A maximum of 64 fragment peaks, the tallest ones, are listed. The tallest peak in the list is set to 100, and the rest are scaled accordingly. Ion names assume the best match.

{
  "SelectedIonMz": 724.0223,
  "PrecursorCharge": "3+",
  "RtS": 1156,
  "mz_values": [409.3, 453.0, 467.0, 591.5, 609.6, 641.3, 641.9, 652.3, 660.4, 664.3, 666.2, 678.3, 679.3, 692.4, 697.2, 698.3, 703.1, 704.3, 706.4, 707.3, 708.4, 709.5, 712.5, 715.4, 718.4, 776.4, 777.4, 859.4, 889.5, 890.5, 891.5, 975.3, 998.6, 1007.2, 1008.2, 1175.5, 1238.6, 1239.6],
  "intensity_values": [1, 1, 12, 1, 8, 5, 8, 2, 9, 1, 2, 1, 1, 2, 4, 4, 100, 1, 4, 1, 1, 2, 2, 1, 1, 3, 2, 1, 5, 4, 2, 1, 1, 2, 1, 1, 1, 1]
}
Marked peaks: 467.0 (b4++), 641.3 (b7++), 660.4 (a2), 698.3 (b8++), 776.4 (y6), 777.4 (y6 13C), 889.5 (y7)
Match: [+229.1629]-K[+229.1629]TEDM[+15.9949]SDLPC[+57.0215]ESQR (firm, 99%)
Mods: a TMT 6/10/11-plex tag on the N-terminus, a TMT 6/10/11-plex tag on K1, oxidation on M5 and carbamidomethylation on C10
Elemental formula: C82[13C]8H150N22[15N]2O33S2
Monoisotopic mass: 2169.0448 Da
Precursor mass error: +0.1 ppm
Matched intensity: 20%
Cleavages seen: 3 of 13
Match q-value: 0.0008
Taxon: Homo sapiens

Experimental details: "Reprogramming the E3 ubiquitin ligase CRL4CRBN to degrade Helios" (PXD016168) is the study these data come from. Sample origin: Homo sapiens. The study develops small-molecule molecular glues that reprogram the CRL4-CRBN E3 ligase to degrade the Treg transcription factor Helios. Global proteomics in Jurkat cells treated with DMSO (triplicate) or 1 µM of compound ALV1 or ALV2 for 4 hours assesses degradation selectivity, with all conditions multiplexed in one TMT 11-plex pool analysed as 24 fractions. Sample details: run type: fraction series; strain: Jurkat; material: cells; health: T-cell acute lymphoblastic leukemia cell line; time: 4 hours; tmt channels: vehicle (DMSO) x3, ALV1 1 µM, ALV2 1 µM; fraction: 10. Proteolysis was carried out with trypsin. Instrument = Orbitrap Fusion Lumos; fragmentation = CID. Low-resolution MS/MS; allow 0.5 m/z on fragment masses.